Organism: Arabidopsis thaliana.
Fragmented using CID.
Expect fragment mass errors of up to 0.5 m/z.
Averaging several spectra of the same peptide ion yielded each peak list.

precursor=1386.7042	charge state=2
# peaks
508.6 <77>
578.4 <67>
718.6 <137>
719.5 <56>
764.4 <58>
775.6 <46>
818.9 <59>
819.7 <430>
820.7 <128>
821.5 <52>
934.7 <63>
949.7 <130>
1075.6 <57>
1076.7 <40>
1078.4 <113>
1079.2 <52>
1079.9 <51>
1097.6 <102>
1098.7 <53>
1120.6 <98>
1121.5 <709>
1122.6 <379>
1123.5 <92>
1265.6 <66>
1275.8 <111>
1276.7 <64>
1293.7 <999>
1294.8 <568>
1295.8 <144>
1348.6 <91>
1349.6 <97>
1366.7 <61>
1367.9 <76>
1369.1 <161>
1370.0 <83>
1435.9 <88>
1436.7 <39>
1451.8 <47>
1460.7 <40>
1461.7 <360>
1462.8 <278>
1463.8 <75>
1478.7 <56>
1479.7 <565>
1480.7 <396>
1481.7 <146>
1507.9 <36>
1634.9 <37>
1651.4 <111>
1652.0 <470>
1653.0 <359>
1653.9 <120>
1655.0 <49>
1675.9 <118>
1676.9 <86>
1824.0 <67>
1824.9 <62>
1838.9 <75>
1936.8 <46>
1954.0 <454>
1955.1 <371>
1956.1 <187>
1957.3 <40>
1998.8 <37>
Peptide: (+304.21)-C(+39.99)IW(+15.99)GQ(+0.98)GDGSTIPVYDTPIGK(+304.21)
Estimated confidence: 99%
Could also be: none in contention
Modifications: an iTRAQ 8-plex tag on the N-terminus, cyclised carbamidomethylation on C1, oxidation on W3, deamidation on Q5 and an iTRAQ 8-plex tag on K20
Explained intensity: 75%
Bond coverage: 10 of 19
Stretches of unproven order: C1-Q5, G6-D7, G8-S9, P12-V13, P17-I18, G19-K20
Fragment annotation:
| m/z | ion |
|---|---|
| 508.6 | y2 |
| 718.6 | y4 |
| 819.7 | y5 |
| 934.7 | y6 |
| 1097.6 | y7 |
| 1293.7 | y9 |
| 1507.9 | y11 |
| 1652.0 | y13 |
| 1824.0 | y15 |
| 949.7 | b5 |
| 1121.5 | b7 |
| 1265.6 | b9 |
| 1366.7 | b10 |
| 1479.7 | b11 |
| 1675.9 | b13 |
| 1838.9 | b14 |
| 1954.0 | b15 |
| 1275.8 | y9-H2O |
| 1634.9 | y13-NH3 |
| 1348.6 | b10-H2O |
| 1349.6 | b10-NH3 |
| 1461.7 | b11-H2O |
| 1936.8 | b15-NH3 |
| 1451.8 | a11 |
| 719.5 | y4 iso1 |
| 820.7 | y5 iso1 |
| 1098.7 | y7 iso1 |
| 1122.6 | b7 iso1 |
| 1294.8 | y9 iso1 |
| 1480.7 | b11 iso1 |
| 1653.0 | y13 iso1 |
| 1676.9 | b13 iso1 |
| 1824.9 | y15 iso1 |
| 1955.1 | b15 iso1 |